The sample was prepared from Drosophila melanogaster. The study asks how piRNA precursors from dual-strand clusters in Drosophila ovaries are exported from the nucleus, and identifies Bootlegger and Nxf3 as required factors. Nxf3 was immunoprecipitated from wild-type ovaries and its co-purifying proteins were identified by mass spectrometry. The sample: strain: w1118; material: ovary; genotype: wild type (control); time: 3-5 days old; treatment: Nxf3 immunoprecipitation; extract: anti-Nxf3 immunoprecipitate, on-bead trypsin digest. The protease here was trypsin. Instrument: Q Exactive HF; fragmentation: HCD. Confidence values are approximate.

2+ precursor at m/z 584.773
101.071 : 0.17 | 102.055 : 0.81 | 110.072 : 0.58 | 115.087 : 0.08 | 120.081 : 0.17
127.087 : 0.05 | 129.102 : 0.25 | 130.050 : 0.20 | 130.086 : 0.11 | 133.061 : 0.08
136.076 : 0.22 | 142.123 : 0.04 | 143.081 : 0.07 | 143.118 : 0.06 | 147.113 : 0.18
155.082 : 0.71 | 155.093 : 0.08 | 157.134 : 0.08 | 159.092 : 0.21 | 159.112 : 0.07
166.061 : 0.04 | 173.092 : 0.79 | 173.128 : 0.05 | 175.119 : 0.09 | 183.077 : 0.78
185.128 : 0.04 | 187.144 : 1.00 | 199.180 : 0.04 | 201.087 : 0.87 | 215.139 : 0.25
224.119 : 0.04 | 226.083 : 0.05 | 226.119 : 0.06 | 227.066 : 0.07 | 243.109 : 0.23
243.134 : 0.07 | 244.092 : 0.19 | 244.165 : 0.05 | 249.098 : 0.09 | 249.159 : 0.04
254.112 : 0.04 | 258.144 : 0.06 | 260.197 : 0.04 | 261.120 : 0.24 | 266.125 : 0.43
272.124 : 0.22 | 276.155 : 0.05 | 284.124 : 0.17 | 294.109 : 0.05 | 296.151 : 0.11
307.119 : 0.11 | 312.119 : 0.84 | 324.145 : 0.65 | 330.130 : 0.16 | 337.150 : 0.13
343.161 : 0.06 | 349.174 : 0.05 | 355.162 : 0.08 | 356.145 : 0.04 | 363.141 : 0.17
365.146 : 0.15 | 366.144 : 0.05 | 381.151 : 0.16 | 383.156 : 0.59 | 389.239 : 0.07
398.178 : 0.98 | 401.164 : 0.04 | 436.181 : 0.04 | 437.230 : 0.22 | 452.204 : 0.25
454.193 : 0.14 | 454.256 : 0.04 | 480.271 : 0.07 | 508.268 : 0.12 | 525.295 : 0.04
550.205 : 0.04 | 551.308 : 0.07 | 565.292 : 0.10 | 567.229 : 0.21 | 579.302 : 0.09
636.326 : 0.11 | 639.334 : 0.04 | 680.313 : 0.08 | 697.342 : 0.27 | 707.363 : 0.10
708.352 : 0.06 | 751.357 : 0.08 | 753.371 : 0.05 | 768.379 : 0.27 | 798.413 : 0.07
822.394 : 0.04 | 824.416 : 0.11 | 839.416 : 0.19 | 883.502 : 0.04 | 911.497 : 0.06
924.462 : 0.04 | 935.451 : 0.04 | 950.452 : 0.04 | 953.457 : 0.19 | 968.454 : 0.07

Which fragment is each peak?
133.061 -> y1, 261.120 -> y2, 398.178 -> y3, 697.342 -> y5, 349.174 -> y5^2, 768.379 -> y6, 839.416 -> y7, 968.454 -> y8, 201.087 -> b2, 330.130 -> b3, 401.164 -> b4, 243.109 -> y2-H2O, 244.092 -> y2-NH3, 381.151 -> y3-NH3, 567.229 -> y4-NH3, 680.313 -> y5-NH3, 751.357 -> y6-NH3, 822.394 -> y7-NH3, 950.452 -> y8-H2O, 183.077 -> b2-H2O, 312.119 -> b3-H2O, 383.156 -> b4-H2O, 454.193 -> b5-H2O, 102.055 -> a1, 173.092 -> a2, 115.087 -> AA-CO internal, 143.081 -> AA internal, 157.134 -> AL-CO internal, 185.128 -> AL internal, 254.112 -> AEA-H2O internal, 266.125 -> HQ internal, 272.124 -> AEA internal, 296.151 -> WH-CO internal, 324.145 -> WH internal, 343.161 -> AEAA internal, 437.230 -> LWH internal, 452.204 -> WHQ internal, 508.268 -> ALWH internal, 565.292 -> LWHQ internal, 101.071 -> imm(Q), 110.072 -> imm(H), 159.092 -> imm(W)

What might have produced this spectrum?
EAEAALWHQN
How sure: very high, 99%
Also possible: none

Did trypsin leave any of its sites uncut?
There are none.

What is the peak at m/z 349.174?
Peak at m/z 349.174, assigned y5^2: the last 5 residues (LWHQN), charge 2+.